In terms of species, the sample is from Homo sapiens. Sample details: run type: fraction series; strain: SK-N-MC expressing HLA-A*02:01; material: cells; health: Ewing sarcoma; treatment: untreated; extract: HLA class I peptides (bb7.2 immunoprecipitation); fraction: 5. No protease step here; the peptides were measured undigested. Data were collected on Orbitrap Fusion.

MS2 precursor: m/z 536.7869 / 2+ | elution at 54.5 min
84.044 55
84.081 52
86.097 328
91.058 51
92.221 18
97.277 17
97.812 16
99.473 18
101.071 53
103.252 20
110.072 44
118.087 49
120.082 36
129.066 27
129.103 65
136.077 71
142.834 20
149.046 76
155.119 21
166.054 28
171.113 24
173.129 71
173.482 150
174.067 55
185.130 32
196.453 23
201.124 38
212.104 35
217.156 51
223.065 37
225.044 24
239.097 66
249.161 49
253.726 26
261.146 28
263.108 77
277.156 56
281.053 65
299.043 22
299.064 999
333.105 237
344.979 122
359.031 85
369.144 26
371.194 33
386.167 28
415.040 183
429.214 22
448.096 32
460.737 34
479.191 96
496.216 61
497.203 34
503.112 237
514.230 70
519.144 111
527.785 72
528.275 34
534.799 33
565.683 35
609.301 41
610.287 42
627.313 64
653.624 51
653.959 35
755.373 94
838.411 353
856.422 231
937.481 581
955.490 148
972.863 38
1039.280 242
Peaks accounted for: 84.044 = immonium E-H2O; 86.097 = immonium L/I; 101.071 = a1; 118.087 = y1; 217.156 = y2; 369.144 = b3-NH3; 371.194 = int. EQL; 386.167 = b3; 496.216 = b4-H2O; 497.203 = b4-NH3; 514.230 = b4; 527.785 = precursor-H2O^2+; 528.275 = precursor-NH3^2+; 609.301 = b5-H2O; 610.287 = b5-NH3; 627.313 = b5; 755.373 = b6; 838.411 = b7-H2O; 856.422 = b7; 937.481 = b8-H2O; 955.490 = b8
Candidates: {"QQEQLQTVV": "99%"}
Modifications: none
Theoretical neutral mass: 1071.5560 Da
Mass error: +3.0 ppm
Explained intensity: 38%
Cleavages seen: 6 of 8
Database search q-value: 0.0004
Stretches of unproven order: Q1-E3